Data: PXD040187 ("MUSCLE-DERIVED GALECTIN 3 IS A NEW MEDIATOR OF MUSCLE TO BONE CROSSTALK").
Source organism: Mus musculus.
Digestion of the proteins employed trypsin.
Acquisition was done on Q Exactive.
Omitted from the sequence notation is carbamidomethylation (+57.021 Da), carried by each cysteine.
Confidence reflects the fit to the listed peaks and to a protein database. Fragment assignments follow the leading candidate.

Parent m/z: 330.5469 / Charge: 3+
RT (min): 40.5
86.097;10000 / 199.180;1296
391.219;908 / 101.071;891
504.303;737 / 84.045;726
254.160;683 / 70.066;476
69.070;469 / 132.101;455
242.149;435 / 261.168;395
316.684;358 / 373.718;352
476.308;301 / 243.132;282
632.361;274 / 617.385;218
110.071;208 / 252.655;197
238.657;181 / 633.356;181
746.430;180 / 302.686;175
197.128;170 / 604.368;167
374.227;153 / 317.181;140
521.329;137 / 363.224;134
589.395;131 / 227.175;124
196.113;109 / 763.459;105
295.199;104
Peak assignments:
* 86.097 = imm(L/I)
* 199.180 = a2
* 391.219 = internal-PRH
* 101.071 = imm(Q)
* 504.303 = internal-IPRH
* 84.045 = imm(Q-NH3)
* 254.160 = internal-PR
* 70.066 = imm(P)
* 132.101 = y1
* 242.149 = y2-H2O
* 373.718 = y6-NH3++
* 243.132 = y2-NH3
* 632.361 = internal-PRHLQ
* 617.385 = b5
* 110.071 = imm(H)
* 746.430 = y6-NH3
* 589.395 = a5
* 227.175 = b2
* 763.459 = y6
Putative peptide: IIPRHLQL [0.40] / something else [0.60]
Neutral mass: 988.619 Da